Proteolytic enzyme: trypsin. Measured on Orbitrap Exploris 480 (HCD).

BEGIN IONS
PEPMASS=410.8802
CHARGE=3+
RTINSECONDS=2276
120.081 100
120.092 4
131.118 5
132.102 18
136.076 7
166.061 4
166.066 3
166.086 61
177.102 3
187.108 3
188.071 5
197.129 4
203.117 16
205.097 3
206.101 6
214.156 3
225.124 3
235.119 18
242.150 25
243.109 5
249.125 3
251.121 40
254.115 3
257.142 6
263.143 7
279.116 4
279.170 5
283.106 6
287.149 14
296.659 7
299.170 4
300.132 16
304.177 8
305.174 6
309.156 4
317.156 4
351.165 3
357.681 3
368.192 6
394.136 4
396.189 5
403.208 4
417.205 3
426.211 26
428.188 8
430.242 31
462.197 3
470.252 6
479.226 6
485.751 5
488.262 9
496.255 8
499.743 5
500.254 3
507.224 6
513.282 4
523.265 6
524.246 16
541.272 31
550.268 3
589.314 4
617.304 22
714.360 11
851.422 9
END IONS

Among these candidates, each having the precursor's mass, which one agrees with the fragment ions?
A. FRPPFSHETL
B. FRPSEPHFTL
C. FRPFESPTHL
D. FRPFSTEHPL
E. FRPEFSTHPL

Candidate B. The matched b and y ions number 4 for A, 11 for B, 3 for C, 3 for D and 3 for E.

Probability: 0.99
Peaks accounted for:
mz,ion
120.08,imm(F)
426.21,b7²⁺
617.30,b5
132.10,y1
287.15,b2-NH3
714.36,b6
851.42,b7
488.26,b4
304.18,b2
470.25,b4-H2O
499.74,b8²⁺
309.16,b5²⁺
357.68,b6²⁺
550.27,b9²⁺
417.21,b7-H2O²⁺